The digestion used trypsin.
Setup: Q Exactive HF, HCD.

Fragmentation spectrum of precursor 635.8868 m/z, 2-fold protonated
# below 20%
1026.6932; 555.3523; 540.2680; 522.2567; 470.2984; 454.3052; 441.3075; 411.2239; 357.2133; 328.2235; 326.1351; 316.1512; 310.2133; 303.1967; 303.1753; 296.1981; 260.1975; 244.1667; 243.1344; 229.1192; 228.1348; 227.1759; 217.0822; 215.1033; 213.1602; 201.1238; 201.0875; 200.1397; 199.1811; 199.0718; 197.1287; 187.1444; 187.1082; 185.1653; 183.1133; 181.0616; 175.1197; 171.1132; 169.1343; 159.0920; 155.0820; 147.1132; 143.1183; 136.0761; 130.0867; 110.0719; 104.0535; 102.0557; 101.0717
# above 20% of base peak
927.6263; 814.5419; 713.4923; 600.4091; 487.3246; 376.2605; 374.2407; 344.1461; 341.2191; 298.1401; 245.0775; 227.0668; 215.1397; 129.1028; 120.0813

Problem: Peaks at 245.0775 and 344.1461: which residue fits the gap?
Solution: The match is valine (V): gap 99.0686, residue mass 99.0684.

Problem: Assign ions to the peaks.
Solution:
| m/z | ion |
|---|---|
| 147.1132 | y1 +K |
| 260.1975 | y2 +L |
| 374.2407 | y3 +N |
| 487.3246 | y4 +L |
| 600.4091 | y5 +L |
| 713.4923 | y6 +I |
| 814.5419 | y7 +T |
| 927.6263 | y8 +I |
| 1026.6932 | y9 +V |
| 245.0775 | b2 +ED |
| 344.1461 | b3 +V |
| 129.1028 | y1-H2O |
| 130.0867 | y1-NH3 |
| 357.2133 | y3-NH3 |
| 470.2984 | y4-NH3 |
| 227.0668 | b2-H2O |
| 326.1351 | b3-H2O |
| 540.2680 | b5-H2O |
| 102.0557 | a1 |
| 217.0822 | a2 |
| 316.1512 | a3 |
| 185.1653 | int VI-CO |
| 187.1082 | int DV-CO |
| 187.1444 | int IT-CO |
| 197.1287 | int IT-H2O |
| 199.1811 | int IL-CO |
| 200.1397 | int LN-CO |
| 213.1602 | int VI |
| 215.1033 | int DV |
| 215.1397 | int IT |
| 227.1759 | int IL |
| 228.1348 | int LN |
| 310.2133 | int ITI-H2O |
| 328.2235 | int ITI |
| 341.2191 | int LLN |
| 441.3075 | int ITIL |
| 454.3052 | int ILLN |

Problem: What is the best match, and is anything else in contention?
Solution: EDVITILLNLK (confidence 0.99)

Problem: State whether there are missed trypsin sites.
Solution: Missed sites: 0.

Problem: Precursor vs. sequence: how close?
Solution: Calc. m/z 635.8845, error +3.7 ppm.

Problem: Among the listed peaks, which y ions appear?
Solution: y1, y2, y3, y4, y5, y6, y7, y8 and y9.

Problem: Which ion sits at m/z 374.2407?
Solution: m/z 374.2407: y3, the last 3 residues (NLK), charge 1+.